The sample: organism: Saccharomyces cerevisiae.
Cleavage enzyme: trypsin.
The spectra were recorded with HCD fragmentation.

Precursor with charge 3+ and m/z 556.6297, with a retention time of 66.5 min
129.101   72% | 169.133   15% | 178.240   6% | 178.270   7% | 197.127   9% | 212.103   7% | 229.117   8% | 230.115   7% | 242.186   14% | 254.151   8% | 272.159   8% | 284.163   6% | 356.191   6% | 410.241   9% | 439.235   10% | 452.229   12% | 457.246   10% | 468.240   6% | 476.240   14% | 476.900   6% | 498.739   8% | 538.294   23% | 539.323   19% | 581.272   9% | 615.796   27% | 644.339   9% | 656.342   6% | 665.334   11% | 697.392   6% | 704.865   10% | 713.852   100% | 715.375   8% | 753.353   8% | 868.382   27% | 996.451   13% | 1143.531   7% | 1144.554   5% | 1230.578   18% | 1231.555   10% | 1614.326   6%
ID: LKPVSFKDTAEGYGR (confidence 0.99)
Mass error: -0.4 ppm; Precursor neutral mass: 1666.867 Da; Order not fixed by the main ion series: L1-K2, T9-A10, G12-R15
Assignments:
y13++	713.852
y8+	868.382
y11++	615.796
y11+	1230.578
internal PV-CO	169.133
b2+	242.186
y13+++	476.240
y4+	452.229
y12++	665.334
internal PV	197.127
y5+	581.272
y7+	753.353
y9++	498.739
y10+	1143.531
internal PVS	284.163